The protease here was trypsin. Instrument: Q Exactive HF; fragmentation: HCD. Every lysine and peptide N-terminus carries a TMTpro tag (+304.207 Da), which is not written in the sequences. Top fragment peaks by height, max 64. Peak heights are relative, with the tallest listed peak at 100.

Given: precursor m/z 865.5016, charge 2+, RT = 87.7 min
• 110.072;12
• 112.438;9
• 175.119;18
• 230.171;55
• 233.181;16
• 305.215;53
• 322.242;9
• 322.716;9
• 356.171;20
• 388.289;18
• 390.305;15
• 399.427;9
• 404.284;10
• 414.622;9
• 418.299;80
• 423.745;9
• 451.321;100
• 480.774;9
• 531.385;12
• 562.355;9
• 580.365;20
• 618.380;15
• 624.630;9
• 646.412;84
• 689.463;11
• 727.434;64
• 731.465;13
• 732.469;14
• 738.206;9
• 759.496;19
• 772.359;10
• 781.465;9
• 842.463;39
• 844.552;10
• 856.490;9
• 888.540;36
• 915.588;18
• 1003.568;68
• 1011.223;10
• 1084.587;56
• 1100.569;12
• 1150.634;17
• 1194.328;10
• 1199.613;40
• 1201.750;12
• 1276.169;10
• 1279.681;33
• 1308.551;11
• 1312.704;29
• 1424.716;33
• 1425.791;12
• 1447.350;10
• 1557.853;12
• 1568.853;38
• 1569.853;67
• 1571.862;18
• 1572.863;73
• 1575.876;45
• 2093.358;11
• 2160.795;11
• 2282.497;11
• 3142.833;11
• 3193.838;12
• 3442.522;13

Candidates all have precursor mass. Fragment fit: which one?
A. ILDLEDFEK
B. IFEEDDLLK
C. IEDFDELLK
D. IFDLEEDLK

Choice A, ILDLEDFEK. The counts of b and y ions that match are 15 for A, 4 for B, 4 for C and 4 for D.

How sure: 99%
Fragment matches: 451.321: y1; 580.365: y2; 727.434: y3; 842.463: y4; 1084.587: y6; 1199.613: y7; 1312.704: y8; 418.299: b1; 531.385: b2; 646.412: b3; 759.496: b4; 888.540: b5; 1003.568: b6; 1150.634: b7; 1279.681: b8; 562.355: y2-H2O; 390.305: a1; 856.490: precursor-H2O^2; 305.215: intact tag